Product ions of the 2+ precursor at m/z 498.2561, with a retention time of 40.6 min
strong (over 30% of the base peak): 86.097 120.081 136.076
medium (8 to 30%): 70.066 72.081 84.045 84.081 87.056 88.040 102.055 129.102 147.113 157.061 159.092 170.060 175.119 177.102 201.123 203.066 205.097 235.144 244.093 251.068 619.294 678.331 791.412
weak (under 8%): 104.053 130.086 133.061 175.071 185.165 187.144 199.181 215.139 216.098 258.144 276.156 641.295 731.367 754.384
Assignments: {"72.081": "imm(V)", "84.045": "imm(E-H2O)", "84.081": "imm(K-NH3)", "86.097": "imm(L/I)", "102.055": "imm(E)", "120.081": "imm(F)", "129.102": "y1-H2O", "130.086": "y1-NH3", "147.113": "y1", "157.061": "int SS-H2O", "175.071": "int SS", "177.102": "a2", "201.123": "int IS", "205.097": "b2", "258.144": "y2-H2O", "276.156": "y2", "678.331": "y6", "791.412": "y7"}
ID: GFISSEVEK
ID confidence: highly likely, 95%
PTMs: none
Calculated monoisotopic mass: 994.4971 Da
Cleavages seen: 4 of 8
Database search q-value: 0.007

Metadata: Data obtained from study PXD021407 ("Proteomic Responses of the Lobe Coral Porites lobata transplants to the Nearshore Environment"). organism=Porites lobata. Sample details: material: coral fragment; extract: host S9 post-mitochondrial protein fraction, tryptic digest. The enzyme used for digestion was trypsin. Instrument: Q Exactive, HCD.